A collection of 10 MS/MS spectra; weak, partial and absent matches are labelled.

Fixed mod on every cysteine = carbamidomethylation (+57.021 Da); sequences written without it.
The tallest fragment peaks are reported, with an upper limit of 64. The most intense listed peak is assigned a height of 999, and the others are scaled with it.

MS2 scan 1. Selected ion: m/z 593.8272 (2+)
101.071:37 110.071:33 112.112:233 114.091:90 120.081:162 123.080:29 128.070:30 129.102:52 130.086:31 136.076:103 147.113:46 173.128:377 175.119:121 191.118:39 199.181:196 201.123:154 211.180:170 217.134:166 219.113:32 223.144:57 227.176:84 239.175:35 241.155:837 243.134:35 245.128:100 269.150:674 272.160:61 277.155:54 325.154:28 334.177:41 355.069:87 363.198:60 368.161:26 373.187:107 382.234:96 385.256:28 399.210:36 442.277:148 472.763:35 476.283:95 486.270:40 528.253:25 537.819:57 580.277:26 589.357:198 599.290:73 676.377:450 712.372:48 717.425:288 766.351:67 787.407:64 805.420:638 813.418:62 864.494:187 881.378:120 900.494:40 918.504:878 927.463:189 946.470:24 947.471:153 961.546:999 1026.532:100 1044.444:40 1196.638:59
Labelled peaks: y1 +R (175.119) | y3 +PL (385.256) | y4 +G (442.277) | y6 +SF (676.377) | y7 +E (805.420) | y8 +L (918.504) | b2 +[+26.0157]-EL (269.150) | b3 +L (382.234) | y7-H2O (787.407) | y8-H2O (900.494) | a1 (128.070) | a2 (241.155) | internal LL-CO (199.181) | internal LL (227.176) | internal LE (243.134) | F immonium (120.081)
Match: [+26.0157]-ELLESFGPLR (probable)
Calculated mass: 1185.6394 Da
Explained intensity: 46%
Bonds covered: 6 of 9
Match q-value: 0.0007

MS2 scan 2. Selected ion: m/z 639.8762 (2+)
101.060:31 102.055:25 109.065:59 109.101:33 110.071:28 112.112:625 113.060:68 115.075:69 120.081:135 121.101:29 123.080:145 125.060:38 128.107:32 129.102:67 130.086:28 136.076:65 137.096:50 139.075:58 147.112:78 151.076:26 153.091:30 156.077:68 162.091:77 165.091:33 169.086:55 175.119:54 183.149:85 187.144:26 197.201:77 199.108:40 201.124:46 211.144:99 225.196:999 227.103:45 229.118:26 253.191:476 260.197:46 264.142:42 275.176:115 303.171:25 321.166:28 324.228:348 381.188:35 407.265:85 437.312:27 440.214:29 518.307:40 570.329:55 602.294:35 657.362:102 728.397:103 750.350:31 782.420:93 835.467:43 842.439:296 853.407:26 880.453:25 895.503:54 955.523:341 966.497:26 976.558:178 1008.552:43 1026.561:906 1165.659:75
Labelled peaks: y1 +K (147.112) | y2 +L (260.197) | y3 +F (407.265) | y4 +Y (570.329) | y5 +S (657.362) | y6 +A (728.397) | y7 +N (842.439) | y8 +L (955.523) | y9 +A (1026.561) | b2 +[+26.0157]-IL (253.191) | b3 +A (324.228) | b4 +L (437.312) | y1-H2O (129.102) | y1-NH3 (130.086) | y9-H2O (1008.552) | a1 (112.112) | a2 (225.196) | F immonium (120.081) | Y immonium (136.076)
Match: [+26.0157]-ILALNASYFLK (unlikely)

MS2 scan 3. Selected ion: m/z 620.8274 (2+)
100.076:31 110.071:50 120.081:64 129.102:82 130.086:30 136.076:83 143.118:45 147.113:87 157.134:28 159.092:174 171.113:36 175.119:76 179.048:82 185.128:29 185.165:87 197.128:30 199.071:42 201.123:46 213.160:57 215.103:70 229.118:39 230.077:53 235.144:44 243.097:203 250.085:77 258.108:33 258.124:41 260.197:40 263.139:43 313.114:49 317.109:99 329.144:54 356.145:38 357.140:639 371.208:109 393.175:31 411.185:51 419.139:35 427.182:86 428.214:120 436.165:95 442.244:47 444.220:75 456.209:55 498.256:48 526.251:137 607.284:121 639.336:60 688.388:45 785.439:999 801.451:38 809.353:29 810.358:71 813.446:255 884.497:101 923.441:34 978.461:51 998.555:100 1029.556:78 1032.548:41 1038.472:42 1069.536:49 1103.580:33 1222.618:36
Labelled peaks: y1 +K (147.113) | y2 +I (260.197) | y6 (688.388) | y7 +P (785.439) | y9 +NV (998.555) | b2 +[+26.0157]-TD (243.097) | b3 +N (357.140) | b4 +V (456.209) | y1-H2O (129.102) | y1-NH3 (130.086) | a1 (100.076) | a2 (215.103) | a3 (329.144) | a4 (428.214) | internal AV-CO (143.118) | internal AV (171.113) | internal VI-CO (185.165) | internal VP (197.128) | internal VI (213.160) | internal DN (230.077) | internal PEE (356.145) | internal PEEA (427.182) | internal PEEAV (526.251) | internal PEEAVI (639.336)
Match: [+26.0157]-TDNVPEEAVIK (probable)
Calculated mass: 1239.6347 Da
Explained intensity: 55%
Bonds covered: 6 of 10
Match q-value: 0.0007

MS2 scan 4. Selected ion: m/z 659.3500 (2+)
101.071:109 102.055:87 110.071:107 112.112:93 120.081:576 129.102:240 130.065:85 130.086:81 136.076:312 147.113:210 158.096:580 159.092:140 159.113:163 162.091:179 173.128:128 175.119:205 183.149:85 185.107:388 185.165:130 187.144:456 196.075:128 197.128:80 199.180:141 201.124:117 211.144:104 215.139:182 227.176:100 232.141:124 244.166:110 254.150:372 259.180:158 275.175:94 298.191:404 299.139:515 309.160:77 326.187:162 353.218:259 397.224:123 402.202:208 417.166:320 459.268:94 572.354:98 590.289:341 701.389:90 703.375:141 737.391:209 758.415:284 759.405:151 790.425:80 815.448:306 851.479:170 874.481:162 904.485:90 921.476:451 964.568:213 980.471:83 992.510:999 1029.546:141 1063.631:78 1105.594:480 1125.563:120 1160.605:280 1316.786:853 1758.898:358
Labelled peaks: y1 +R (175.119) | y2 +G (232.141) | y4 +IN (459.268) | y5 +I (572.354) | y6 +E (701.389) | y7 +G (758.415) | y8 +Y (921.476) | y9 +A (992.510) | y10 +L (1105.594) | b2 +[+26.0157]-WL (326.187) | b3 +A (397.224) | b10-H2O (1125.563) | a1 (185.107) | a2 (298.191) | E immonium (102.055) | Y immonium (136.076) | W immonium (159.092)
Match: [+26.0157]-WLAYGEIINGR (likely)

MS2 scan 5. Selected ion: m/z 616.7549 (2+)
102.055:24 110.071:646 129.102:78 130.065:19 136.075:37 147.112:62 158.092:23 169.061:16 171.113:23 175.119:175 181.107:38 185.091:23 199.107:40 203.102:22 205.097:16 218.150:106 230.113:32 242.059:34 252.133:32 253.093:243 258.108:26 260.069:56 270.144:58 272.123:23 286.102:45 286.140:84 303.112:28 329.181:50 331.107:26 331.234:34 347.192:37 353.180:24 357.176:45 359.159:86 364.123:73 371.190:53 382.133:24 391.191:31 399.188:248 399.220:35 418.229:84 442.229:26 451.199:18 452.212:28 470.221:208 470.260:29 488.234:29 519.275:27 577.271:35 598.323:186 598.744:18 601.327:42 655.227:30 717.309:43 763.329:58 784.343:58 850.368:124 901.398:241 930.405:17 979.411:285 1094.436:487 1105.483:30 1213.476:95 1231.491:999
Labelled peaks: y1 +R (175.119) | y3 +SE (391.191) | y4 +W (577.271) | y6 +GE (763.329) | y7 +S (850.368) | y8 +E (979.411) | y9 +D (1094.436) | b2 +HD (253.093) | b3 +E (382.133) | b6 +SGE (655.227) | y1-NH3 (158.092) | b3-H2O (364.123) | p (1231.491) | E immonium (102.055) | H immonium (110.071)
Match: HDESGEWSER via the M+1 peak (confident)
Calculated mass: 1230.4901 Da
Explained intensity: 55%
Bonds covered: 7 of 9
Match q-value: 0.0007

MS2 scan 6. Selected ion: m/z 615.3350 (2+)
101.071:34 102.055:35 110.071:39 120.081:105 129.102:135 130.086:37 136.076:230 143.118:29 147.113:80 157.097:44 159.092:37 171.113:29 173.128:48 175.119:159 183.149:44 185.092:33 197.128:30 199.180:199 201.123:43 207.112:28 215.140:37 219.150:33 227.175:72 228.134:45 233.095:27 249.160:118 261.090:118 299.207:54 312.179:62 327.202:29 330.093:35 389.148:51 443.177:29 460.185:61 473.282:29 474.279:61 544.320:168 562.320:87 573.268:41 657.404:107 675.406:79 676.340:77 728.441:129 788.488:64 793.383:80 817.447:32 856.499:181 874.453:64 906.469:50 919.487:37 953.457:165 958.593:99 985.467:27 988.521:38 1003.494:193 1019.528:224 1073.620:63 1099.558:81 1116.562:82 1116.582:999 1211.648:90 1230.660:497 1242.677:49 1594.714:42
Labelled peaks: y1 +R (175.119) | y4 +NAL (473.282) | y5 +A (544.320) | y6 +I (657.404) | y7 +A (728.441) | y8 +Q (856.499) | y9 +M[+31.9898] (1019.528) | y10 +P (1116.582) | b5 (573.268) | y10-NH3 (1099.558) | a2 (183.149) | internal PM[+31.9898]Q (389.148) | internal PM[+31.9898]QA (460.185) | Q immonium (101.071)
Match: IPM[+31.9898]QAIANALR (probable)
Calculated mass: 1228.6598 Da
Explained intensity: 38%
Bonds covered: 8 of 10
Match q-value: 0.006

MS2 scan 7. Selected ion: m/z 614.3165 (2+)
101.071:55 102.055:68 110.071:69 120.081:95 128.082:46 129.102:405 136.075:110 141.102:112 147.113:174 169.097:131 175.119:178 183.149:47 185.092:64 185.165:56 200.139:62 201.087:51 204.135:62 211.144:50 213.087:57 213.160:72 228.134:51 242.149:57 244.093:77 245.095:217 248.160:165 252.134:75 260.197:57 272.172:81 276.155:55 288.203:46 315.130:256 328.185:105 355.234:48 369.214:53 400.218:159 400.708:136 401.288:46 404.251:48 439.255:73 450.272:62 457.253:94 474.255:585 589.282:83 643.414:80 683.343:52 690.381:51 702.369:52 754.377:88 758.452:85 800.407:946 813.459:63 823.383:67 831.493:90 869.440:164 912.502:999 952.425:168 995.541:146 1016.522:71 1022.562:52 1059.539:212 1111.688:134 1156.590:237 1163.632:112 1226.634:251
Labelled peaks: y1 +R (175.119) | y2 +I (288.203) | y7 (800.407) | y7(2+) (400.708) | y8(2+) +L (457.253) | y11 +EGG (1156.590) | b2 +AE (201.087) | b4 +GG (315.130) | b8 (683.343) | internal GGL (228.134) | internal EGG (244.093) | internal LPAS (369.214) | E immonium (102.055)
Match: AEGGLPASPCIR (probable)
Calculated mass: 1226.6078 Da
Explained intensity: 26%
Bonds covered: 7 of 11
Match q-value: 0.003

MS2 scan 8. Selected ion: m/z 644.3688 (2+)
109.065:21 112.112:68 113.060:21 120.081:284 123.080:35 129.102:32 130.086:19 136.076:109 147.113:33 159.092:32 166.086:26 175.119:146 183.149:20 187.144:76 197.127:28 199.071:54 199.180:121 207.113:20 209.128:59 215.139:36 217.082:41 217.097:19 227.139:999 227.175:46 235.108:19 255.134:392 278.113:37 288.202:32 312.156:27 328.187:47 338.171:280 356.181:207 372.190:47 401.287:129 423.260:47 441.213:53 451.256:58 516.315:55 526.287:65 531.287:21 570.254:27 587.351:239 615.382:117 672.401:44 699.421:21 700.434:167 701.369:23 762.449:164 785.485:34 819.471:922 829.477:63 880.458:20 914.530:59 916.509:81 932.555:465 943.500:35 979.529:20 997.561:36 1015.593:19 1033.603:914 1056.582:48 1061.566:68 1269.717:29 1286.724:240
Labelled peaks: y1 +R (175.119) | y2 +L (288.202) | y3 +L (401.287) | y4 +D (516.315) | y5 +V (615.382) | y6 +F (762.449) | y7 +G (819.471) | y8 +L (932.555) | y9 +T (1033.603) | b2 +[+26.0157]-DI (255.134) | b3 +T (356.181) | b5 +LG (526.287) | y9-H2O (1015.593) | b3-H2O (338.171) | b4-H2O (451.256) | a2 (227.139) | a3 (328.187) | internal IT-CO (187.144) | internal IT-H2O (197.127) | internal LL-CO (199.180) | internal IT (215.139) | internal LL (227.175) | F immonium (120.081)
Match: [+26.0157]-DITLGFVDLLR (likely)

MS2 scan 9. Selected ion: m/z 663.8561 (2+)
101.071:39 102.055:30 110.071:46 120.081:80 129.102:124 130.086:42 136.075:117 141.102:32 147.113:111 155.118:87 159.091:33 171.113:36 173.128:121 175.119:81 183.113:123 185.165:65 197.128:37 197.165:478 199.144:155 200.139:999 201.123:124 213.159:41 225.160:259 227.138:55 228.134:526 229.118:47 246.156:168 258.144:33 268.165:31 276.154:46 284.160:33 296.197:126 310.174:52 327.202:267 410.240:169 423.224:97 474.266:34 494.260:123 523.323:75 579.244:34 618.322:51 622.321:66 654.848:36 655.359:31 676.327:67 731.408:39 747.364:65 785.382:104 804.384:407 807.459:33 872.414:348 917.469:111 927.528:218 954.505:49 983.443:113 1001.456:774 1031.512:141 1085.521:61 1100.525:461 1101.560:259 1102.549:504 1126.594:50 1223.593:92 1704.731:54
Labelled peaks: y1 +R (175.119) | y2 +A (246.156) | y4 +ID (474.266) | y6 +SD (676.327) | y7 +A (747.364) | y8 +G (804.384) | y9 +L (917.469) | y10 +N (1031.512) | y11 +A (1102.549) | b2 +[+26.0157]-VV (225.160) | b3 +A (296.197) | b4 +N (410.240) | b5 +L (523.323) | y11-NH3 (1085.521) | a2 (197.165) | p-H2O(2+) (654.848)
Match: [+26.0157]-VVANLGASDIDAR (likely)

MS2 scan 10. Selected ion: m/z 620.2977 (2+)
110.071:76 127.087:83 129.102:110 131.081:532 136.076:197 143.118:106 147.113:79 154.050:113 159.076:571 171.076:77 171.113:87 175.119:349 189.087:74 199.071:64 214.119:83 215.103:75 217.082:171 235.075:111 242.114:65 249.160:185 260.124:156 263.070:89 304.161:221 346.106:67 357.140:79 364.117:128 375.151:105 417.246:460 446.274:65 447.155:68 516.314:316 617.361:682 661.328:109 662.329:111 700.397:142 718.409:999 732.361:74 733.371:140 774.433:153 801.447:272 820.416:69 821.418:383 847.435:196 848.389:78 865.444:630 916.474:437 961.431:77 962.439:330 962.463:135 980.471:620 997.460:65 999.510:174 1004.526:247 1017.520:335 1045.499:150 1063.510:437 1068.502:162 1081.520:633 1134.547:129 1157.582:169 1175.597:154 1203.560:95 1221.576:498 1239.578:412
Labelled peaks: y1 +R (175.119) | y2 +E (304.161) | y3 +L (417.246) | y4 +V (516.314) | y5 +T (617.361) | y6 +T (718.409) | y7 +M[+15.9949] (865.444) | y8 +D (980.471) | y9 +T (1081.520) | b2 +SA (159.076) | b3 +T (260.124) | b4 +D (375.151) | y6-H2O (700.397) | y7-CH4SO (801.447) | y7-H2O (847.435) | y8-CH4SO (916.474) | y8-H2O (962.463) | y9-CH4SO (1017.520) | y9-H2O (1063.510) | y10-H2O (1134.547) | b3-H2O (242.114) | b4-H2O (357.140) | a2 (131.081) | internal TD-CO (189.087) | internal TD-H2O (199.071) | internal TD (217.082) | internal DM[+15.9949]-CO (235.075) | internal DM[+15.9949] (263.070) | internal TDM[+15.9949]-H2O (346.106) | internal TDM[+15.9949] (364.117)
Match: SATDM[+15.9949]TTVLER (likely)

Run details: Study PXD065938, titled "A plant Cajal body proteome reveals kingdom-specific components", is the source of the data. The sample was prepared from Nicotiana benthamiana. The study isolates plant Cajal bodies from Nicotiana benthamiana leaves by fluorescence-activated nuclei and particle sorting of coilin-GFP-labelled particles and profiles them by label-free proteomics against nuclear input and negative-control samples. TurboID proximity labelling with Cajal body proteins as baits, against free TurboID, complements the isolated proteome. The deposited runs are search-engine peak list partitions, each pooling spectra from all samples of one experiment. Proteolysis was carried out with trypsin. Fragment peaks have been charge-reduced to 1+ wherever their charge could be determined.